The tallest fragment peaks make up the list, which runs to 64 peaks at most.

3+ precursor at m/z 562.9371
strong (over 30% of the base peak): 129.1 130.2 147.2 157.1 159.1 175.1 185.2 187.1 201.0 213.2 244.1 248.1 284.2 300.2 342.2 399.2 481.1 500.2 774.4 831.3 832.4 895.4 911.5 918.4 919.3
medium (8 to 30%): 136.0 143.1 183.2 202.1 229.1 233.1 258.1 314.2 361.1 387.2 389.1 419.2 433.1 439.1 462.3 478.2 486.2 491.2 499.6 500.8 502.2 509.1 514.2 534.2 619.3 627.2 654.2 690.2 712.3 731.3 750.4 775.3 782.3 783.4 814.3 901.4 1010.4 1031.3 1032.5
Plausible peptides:
- GVIDAAELSGPYDDHK - firm
Elemental formula: C73H111N19O27; Calculated mass: 1685.7897 Da; Precursor mass error: -0.1 ppm; Matched intensity: 30%; Bonds covered: 9 of 15; Precursor neutral mass: 1685.789 Da
Peak labels: a2 or y1-H2O at 129.1 | imm. Y at 136.0 | y1 at 147.2 | b2 at 157.1 | y2 at 284.2 | y3 at 399.2 | y4 at 514.2 | y6 at 774.4 | y6 13C at 775.3 | y7 at 831.3 | y8-NH3 at 901.4 | y8 at 918.4 | y8 13C at 919.3 | b11 at 1010.4

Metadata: Material from Trichodesmium erythraeum IMS101 was analysed. Sample details: strain: IMS101. Enzyme used for proteolysis: trypsin. Spectra were acquired on Orbitrap Fusion. MS2 resolution: low (0.5 m/z tolerance).